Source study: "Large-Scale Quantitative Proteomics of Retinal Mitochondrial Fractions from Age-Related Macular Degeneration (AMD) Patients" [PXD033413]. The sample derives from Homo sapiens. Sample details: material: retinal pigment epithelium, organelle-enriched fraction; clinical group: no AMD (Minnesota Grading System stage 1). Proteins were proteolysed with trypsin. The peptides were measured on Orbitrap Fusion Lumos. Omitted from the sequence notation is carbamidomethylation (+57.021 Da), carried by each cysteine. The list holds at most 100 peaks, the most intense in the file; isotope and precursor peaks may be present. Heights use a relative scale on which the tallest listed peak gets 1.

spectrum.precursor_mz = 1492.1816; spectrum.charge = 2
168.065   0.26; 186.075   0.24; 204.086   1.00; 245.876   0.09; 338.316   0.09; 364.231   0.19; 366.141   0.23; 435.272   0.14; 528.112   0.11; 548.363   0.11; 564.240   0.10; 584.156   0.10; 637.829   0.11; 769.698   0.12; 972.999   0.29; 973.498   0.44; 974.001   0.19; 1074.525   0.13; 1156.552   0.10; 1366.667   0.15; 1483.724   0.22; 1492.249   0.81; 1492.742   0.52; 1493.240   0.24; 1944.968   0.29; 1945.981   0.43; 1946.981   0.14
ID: LLHALGGDDFLGMLNR carrying about 1241 Da of N-glycan of unsettled composition 90%
Neutral mass: 2982.349 Da
Labelled peaks: 204.086 = HexNAc, 973.498 = Y1^2 13C, 1945.981 = Y1 13C, 1944.968 = Y1, 972.999 = Y1^2, 168.065 = HexNAc-2H2O, 186.075 = HexNAc-H2O, 366.141 = HexHexNAc, 974.001 = Y1^2 13C2, 364.231 = b(3), 435.272 = b(4), 1946.981 = Y1 13C2, 1074.525 = Y2^2, 548.363 = b(5)